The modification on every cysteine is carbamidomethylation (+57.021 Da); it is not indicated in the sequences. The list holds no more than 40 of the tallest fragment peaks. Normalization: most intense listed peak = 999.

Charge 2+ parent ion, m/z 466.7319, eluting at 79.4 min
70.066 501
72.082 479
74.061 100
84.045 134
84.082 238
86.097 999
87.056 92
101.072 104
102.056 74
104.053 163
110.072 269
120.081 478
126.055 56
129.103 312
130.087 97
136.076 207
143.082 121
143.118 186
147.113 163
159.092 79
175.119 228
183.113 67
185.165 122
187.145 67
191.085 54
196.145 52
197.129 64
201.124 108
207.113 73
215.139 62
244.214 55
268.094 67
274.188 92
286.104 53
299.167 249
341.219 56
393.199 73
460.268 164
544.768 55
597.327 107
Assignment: FGMHWVR
Probability correct: 0.98
Molecular formula: C44H61N13O8S
Share of listed intensity explained: 35%
Cleavages seen: 5 of 6
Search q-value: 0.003
Precursor neutral mass: 931.449 Da
Residues whose order the peaks leave open: G2-M3
Fragment ions:
imm. V: 72.082
imm. M: 104.053
imm. H: 110.072
imm. F: 120.081
imm. W: 159.092
y1: 175.119
y2: 274.188
y4^2+: 299.167
y6^2+: 393.199
y3: 460.268
y4: 597.327

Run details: The protein sample was treated with trypsin for digestion. The spectra come from Q Exactive HF, and fragmentation was by HCD.